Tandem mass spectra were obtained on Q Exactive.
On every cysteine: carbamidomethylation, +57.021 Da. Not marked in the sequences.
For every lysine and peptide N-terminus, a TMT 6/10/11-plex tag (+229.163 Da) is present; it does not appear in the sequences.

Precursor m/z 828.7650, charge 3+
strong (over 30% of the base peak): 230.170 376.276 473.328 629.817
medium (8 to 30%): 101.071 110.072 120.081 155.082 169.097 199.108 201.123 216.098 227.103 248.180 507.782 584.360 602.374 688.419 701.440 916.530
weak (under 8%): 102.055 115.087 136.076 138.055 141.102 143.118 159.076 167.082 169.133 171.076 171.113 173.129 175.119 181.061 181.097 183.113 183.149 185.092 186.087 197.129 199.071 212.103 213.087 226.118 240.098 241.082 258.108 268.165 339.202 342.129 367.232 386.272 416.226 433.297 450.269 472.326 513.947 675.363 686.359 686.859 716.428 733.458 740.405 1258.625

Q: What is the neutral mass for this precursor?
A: M = (m/z − 1.00728) × 3 = 2483.273 Da.

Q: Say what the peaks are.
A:
imm. E 102.06
imm. F 120.08
AV-CO internal 143.12
AV internal 171.11
VT-CO internal 173.13
VT-H2O internal 183.11
EP-CO internal 199.11
VT internal 201.12
SGA internal 216.10
EP internal 227.10
tag ion 230.17
b4²⁺ 367.23
y1 376.28
b1 386.27
b6-H3PO4²⁺ 450.27
y2 473.33
b7-H3PO4²⁺ 507.78
y3-H2O 584.36
y3 602.37
b9-H3PO4²⁺ 629.82
b10-H3PO4²⁺ 686.36
b10-H3PO4²⁺ isotope 686.86
y4 701.44
b4-NH3 716.43
b4 733.46
y7 916.53
b9-H3PO4 1258.63

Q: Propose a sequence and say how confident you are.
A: RVTFPS(ph)DEDIVSGAVEPK (0.99)

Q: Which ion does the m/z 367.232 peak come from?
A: Identity of m/z 367.232: b4²⁺ - the first 4 residues (RVTF), charge 2+.

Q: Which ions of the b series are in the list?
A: b1 and b4.

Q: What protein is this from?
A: Protein phosphatase 1 regulatory subunit 37 (PPP1R37, O75864), residues 45 to 62.

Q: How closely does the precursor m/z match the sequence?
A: Using the theoretical m/z of 828.7644, one obtains an error of +0.7 ppm.